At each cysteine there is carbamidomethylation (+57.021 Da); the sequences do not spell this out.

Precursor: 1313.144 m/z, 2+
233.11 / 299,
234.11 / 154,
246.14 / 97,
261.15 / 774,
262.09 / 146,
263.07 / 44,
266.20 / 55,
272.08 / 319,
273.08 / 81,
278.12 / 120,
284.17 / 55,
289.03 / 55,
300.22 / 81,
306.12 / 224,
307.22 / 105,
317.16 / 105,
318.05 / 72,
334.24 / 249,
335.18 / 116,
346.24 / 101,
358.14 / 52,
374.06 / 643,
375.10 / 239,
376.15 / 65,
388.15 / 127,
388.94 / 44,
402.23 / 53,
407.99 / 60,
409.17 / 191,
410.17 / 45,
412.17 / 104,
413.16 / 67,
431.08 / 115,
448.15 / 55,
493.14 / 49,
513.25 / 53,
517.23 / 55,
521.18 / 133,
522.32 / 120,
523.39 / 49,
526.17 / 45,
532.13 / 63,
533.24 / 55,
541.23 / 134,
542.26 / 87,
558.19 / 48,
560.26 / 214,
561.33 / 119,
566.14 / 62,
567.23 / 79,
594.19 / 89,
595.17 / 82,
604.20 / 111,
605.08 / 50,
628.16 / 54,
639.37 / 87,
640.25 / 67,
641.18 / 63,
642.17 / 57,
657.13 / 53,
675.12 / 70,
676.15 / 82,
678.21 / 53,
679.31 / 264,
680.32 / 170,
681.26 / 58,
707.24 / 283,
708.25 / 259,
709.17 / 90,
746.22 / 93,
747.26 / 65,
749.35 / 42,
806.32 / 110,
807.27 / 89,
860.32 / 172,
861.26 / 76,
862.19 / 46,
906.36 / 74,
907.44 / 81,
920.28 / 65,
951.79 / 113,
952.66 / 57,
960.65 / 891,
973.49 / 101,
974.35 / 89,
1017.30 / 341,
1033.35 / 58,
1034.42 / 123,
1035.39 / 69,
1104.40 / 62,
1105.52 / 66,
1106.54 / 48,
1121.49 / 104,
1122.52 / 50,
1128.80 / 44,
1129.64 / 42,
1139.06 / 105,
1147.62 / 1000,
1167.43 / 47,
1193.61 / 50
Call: WFPYLPSVQNDGTFLNAASEAAAR (prob. 90%)
Mods: none
Theoretical neutral mass: 2624.2660 Da
Matched intensity: 18%
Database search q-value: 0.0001
Protein: N-acetylcysteine deacetylase (scmP, P54955)
Location: 287-310
Assigned peaks:
246.14  y2
306.12  a2
317.16  y3
334.24  b2
388.15  y4
431.08  b3
517.23  y5
566.14  a4
594.19  b4
604.20  y6
605.08  y6 M+1
679.31  a5
707.24  b5
746.22  y8
860.32  y9
861.26  y9 M+1
973.49  y10

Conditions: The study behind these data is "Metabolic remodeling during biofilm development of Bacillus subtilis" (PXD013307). Organism(s): Bacillus subtilis subsp. subtilis NCIB 3610 = ATCC 6051 = DSM 10. Experimental condition: strain: NCIB 3610; material: pellicle biofilm cells; time: 32 h. Protease for the digest: trypsin. Fragmentation | HCD. Fragment masses are of low resolution, good to about 0.5 m/z.